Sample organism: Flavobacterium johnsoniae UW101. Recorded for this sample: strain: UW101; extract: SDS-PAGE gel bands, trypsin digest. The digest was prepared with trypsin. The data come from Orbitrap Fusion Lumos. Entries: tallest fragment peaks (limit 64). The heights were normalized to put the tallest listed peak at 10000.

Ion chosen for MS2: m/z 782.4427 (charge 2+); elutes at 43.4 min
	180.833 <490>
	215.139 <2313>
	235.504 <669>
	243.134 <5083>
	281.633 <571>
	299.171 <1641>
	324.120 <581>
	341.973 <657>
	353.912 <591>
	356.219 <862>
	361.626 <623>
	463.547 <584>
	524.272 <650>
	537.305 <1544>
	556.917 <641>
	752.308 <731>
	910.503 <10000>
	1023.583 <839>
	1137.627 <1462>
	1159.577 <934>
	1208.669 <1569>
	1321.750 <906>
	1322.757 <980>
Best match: IEIANLPLYGYGIK - high, 90%
Modifications: none
Mass error: +0.0 ppm
Protein match: Haloacid dehalogenase domain protein hydrolase (Fjoh_0862, A5FLL7)
Residues: 55-68
Protein's organism: Flavobacterium johnsoniae
Order not shown by the fragments: I1-E2, P7-Y9, G10-K14
Marked peaks: y5 = 537.31 | y8 = 910.50 | y9 = 1023.58 | y10 = 1137.63 | y11 = 1208.67 | y12 = 1321.75 | b2 = 243.13 | b3 = 356.22 | b5-NH3 = 524.27 | a2 = 215.14 | int(IAN) = 299.17 | y12 iso1 = 1322.76